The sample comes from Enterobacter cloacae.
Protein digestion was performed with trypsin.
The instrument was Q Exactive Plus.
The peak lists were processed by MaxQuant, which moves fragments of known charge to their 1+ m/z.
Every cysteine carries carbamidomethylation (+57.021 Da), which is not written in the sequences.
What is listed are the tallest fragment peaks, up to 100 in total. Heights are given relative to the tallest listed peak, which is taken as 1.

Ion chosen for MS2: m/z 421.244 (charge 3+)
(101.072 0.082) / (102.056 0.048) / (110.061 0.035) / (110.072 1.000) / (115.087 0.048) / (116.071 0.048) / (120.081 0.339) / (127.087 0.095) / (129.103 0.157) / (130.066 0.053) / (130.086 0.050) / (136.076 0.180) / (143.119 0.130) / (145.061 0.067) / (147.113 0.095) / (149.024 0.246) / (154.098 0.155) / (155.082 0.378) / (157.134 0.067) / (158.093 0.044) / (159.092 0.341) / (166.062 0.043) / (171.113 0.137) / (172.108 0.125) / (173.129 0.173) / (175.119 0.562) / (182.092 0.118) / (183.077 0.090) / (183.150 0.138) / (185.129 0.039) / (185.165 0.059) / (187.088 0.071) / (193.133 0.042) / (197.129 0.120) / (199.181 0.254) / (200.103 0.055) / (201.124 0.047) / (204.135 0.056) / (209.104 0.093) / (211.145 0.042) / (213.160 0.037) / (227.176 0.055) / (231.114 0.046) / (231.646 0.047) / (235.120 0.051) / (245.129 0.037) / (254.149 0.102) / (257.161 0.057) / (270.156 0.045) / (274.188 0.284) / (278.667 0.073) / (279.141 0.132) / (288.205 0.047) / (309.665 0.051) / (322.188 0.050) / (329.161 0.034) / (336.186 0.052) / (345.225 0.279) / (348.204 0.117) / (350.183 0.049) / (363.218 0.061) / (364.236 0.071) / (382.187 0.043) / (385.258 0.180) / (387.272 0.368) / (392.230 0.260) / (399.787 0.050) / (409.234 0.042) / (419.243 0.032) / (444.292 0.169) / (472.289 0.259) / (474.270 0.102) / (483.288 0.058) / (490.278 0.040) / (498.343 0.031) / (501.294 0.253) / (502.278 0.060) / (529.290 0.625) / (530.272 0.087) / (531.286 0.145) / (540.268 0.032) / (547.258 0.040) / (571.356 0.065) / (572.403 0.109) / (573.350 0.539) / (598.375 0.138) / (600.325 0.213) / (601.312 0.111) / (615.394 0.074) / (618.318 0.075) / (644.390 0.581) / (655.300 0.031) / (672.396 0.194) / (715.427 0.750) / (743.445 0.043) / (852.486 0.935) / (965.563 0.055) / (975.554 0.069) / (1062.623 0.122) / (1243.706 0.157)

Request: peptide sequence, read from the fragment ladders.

For precursor m/z 421.244 and charge 3+: neutral mass 1260.710 Da.

The y series goes from the C-terminus, and its starting value is water plus a proton (19.018):
y1 175.119: +156.101 = R
y2 274.188: +99.069 = V
y3 387.272: +113.084 = L/I
y4 573.350: +186.078 = W
y5 644.390: +71.040 = A
y6 715.427: +71.037 = A
y7 852.486: +137.059 = H
y8 965.563: +113.077 = L/I
y9 1062.623: +97.060 = P
Last y ion to whole peptide (MH+): 199.09 = tentatively A + Q, order unknown

So far the sequence reads <gap 199.09>PLHAAWLVR, with masses in place of the unread parts. Each L may be isoleucine.

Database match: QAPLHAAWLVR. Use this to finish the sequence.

Gap 199.09 -> QA (199.096)
Calculated mass 1260.709 Da; observed 1260.710 Da.

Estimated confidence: firm, 99%
What each peak is:
| m/z | ion |
|---|---|
| 101.072 | a1 |
| 110.072 | imm. H |
| 158.093 | y1-NH3 |
| 159.092 | imm. W |
| 172.108 | a2 |
| 175.119 | y1 |
| 182.092 | b2-H2O |
| 183.077 | b2-NH3 |
| 183.150 | int PL-CO |
| 185.165 | int LV-CO |
| 200.103 | b2 |
| 209.104 | int HA |
| 211.145 | int PL |
| 213.160 | int LV |
| 257.161 | y2-NH3 |
| 274.188 | y2 |
| 278.667 | y4-NH3++ |
| 322.188 | int LHA |
| 329.161 | int AAW |
| 336.186 | b7-H2O++ |
| 348.204 | int PLH |
| 387.272 | y3 |
| 392.230 | b4-H2O |
| 419.243 | int APLH |
| 483.288 | y8++ |
| 490.278 | int PLHAA |
| 529.290 | b5-H2O |
| 530.272 | b5-NH3 |
| 573.350 | y4 |
| 600.325 | b6-H2O |
| 601.312 | b6-NH3 |
| 644.390 | y5 |
| 715.427 | y6 |
| 852.486 | y7 |
| 965.563 | y8 |
| 1062.623 | y9 |